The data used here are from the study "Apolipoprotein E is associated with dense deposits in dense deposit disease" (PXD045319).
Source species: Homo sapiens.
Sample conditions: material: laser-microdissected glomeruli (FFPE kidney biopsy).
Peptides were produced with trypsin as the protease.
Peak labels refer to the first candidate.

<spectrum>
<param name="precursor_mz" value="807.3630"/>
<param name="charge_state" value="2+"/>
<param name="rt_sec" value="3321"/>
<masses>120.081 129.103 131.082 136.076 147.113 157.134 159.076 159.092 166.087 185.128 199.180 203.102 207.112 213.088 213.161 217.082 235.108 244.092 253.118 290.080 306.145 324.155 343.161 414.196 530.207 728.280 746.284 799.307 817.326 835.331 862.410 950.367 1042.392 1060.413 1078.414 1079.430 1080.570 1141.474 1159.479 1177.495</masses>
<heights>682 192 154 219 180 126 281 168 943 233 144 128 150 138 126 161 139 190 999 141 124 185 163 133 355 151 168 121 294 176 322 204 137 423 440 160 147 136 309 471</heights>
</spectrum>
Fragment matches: 166.087 (y1) | 253.118 (y2) | 324.155 (y3) | 835.331 (b8) | 950.367 (b9) | 1078.414 (b10) | 1177.495 (b11) | 235.108 (y2-H2O) | 306.145 (y3-H2O) | 213.088 (b2-H2O) | 530.207 (b5-H2O) | 746.284 (b7-H2O) | 817.326 (b8-H2O) | 1060.413 (b10-H2O) | 1159.479 (b11-H2O) | 203.102 (a2) | 131.082 (internal-AS-CO) | 157.134 (internal-IA-CO) | 159.076 (internal-AS) | 185.128 (internal-IA) | 213.161 (internal-VI) | 217.082 (internal-TD) | 244.092 (internal-DQ) | 343.161 (internal-DQV) | 414.196 (internal-ADQV) | 120.081 (immonium F)
Matches:
1) ETTDTDTADQVIASF, 0.99
PTMs: none
Precursor mass error: +0.6 ppm
Cleavages seen: 7 of 14
Source protein: Alpha-actinin-4 (ACTN4, O43707)
Taxon: Homo sapiens
Precursor neutral mass: 1612.711 Da
Cleavage: one end was not made by the enzyme